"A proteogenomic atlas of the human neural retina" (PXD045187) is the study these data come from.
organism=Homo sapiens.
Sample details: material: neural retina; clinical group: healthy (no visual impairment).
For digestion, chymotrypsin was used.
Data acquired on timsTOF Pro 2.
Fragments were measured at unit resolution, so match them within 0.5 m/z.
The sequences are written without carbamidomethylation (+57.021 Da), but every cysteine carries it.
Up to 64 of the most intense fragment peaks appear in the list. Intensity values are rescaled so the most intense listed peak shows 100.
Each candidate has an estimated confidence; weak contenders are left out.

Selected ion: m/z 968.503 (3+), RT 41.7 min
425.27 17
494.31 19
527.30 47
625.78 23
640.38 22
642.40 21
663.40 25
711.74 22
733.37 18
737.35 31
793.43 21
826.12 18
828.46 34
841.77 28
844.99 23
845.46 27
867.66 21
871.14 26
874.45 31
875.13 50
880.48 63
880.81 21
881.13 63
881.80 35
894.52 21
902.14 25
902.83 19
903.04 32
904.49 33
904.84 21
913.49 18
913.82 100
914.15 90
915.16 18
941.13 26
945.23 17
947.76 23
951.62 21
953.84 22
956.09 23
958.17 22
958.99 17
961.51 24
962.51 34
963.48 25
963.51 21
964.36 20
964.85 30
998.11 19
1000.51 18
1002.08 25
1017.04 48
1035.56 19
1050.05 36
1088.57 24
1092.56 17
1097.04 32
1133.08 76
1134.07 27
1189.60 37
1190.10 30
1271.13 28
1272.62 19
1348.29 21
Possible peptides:
* AEGLGVIACIGEKLDEREAGITEKVVF - 90%
Mods: only the fixed ones | Chemical formula: C127H211N33O42S | Theoretical neutral mass: 2902.5110 Da | Share of listed intensity explained: 32% | Backbone bonds with an ion: 12 of 26 | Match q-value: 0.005 | Order taken from the database: A1-E2, G3-L4, G5-V6, I10-E12, K13-E16, E18-K24
Ion assignments:
- 1092.56: y10
- 867.66: y15(2+)
- 1017.04: y18(2+)
- 1097.04: y19(2+)
- 1189.60: y21(2+)
- 793.43: y21(3+)
- 845.46: y23(3+)
- 902.14: y25(3+)
- 527.30: b6
- 640.38: b7
- 828.46: b16(2+)
- 1271.13: b24(2+)
- 880.48: b25(3+)
- 913.82: b26(3+)
- 1133.08: y20(2+) or b22-H2O(2+)